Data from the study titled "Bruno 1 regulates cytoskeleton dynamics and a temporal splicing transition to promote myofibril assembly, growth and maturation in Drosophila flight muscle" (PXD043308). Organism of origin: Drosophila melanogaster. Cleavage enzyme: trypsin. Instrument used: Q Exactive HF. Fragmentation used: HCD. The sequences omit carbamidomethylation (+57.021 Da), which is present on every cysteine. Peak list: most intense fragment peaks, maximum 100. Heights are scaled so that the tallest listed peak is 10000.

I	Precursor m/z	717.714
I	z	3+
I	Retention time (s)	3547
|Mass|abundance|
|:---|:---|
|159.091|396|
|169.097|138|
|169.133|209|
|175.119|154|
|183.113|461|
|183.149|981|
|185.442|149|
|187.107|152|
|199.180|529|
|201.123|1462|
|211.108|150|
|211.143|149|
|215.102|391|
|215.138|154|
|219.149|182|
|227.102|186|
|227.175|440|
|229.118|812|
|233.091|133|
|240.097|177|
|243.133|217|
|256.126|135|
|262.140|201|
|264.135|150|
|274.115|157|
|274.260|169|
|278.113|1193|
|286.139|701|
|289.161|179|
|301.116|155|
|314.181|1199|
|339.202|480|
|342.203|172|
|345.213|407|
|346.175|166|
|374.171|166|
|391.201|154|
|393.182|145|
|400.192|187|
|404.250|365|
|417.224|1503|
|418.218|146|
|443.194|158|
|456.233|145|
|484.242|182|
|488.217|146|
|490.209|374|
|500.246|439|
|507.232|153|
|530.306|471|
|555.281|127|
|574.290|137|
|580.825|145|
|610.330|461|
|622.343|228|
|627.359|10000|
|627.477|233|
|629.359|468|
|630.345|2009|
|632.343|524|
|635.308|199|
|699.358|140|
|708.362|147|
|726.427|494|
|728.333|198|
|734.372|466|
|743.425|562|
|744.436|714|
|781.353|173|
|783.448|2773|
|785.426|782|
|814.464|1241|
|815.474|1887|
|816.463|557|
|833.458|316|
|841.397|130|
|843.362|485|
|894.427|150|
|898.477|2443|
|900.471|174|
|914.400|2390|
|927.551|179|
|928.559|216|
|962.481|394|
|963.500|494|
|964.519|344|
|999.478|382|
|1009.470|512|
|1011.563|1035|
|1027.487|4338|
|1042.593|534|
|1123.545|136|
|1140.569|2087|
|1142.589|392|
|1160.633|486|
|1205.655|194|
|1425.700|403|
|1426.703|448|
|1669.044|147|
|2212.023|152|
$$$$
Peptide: FVNEHTDAIIIDGVPIQGGR - 0.99
Elemental formula: C95H151N27O30
Cleavages seen: 13 of 19
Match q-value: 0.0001
Protein: Protein Turandot A (TotA, Q8IN44)
Protein's organism: Drosophila melanogaster
Measured neutral mass: 2150.120 Da
Residues whose order the peaks leave open: F1-T6
Ions assigned: 175.119 -> y1, 289.161 -> y3, 417.224 -> y4, 530.306 -> y5, 627.359 -> y6, 314.181 -> y6++, 726.427 -> y7, 783.448 -> y8, 898.477 -> y9, 1011.563 -> y10, 728.333 -> b6, 843.362 -> b7, 914.400 -> b8, 1027.487 -> b9, 1140.569 -> b10, 1425.700 -> b13, 400.192 -> y4-NH3, 610.330 -> y6-NH3, 1009.470 -> b9-H2O, 1123.545 -> b10-NH3, 219.149 -> a2, 183.149 -> int. PI-CO, 199.180 -> int. II-CO, 201.123 -> int. ID-CO, 211.143 -> int. PI, 227.175 -> int. II, 229.118 -> int. ID, 286.139 -> int. IDG, 339.202 -> int. PIQ, 342.203 -> int. IID, 1426.703 -> b13 13C